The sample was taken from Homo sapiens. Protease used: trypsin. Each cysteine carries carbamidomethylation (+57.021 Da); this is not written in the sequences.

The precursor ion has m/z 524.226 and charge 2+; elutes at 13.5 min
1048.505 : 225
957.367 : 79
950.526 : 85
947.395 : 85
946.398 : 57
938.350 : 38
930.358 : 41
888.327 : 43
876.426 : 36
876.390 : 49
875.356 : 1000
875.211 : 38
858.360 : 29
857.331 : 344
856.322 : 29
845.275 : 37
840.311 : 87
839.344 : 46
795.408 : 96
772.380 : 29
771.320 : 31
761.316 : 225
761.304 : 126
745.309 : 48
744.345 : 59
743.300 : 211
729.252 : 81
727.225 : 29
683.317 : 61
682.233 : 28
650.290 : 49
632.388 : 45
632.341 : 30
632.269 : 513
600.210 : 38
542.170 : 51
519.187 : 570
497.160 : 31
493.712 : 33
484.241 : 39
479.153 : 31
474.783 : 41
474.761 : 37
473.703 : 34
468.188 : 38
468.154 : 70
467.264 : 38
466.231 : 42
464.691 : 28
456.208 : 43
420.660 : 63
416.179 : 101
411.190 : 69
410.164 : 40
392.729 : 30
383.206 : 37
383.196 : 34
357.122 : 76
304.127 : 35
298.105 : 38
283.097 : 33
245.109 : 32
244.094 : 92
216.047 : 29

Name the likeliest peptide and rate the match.
TANEIY[Phospho]EK
Probability correct: 0.99
Not ruled out: -

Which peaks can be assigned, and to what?
m/z 244.094: int(NE)
m/z 357.122: int(IY[Phospho])
m/z 416.179: b4
m/z 464.691: y7-H2O^2+
m/z 473.703: y7^2+
m/z 519.187: y3
m/z 600.210: int(NEIY[Phospho])
m/z 632.269: y4
m/z 743.300: y5-H2O
m/z 761.316: y5
m/z 875.356: y6
m/z 946.398: y7

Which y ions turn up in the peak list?
y3, y4, y5, y6 and y7.

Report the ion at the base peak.
The identity of the m/z 875.356 peak is y6: the last 6 residues (NEIYEK), charge 1+.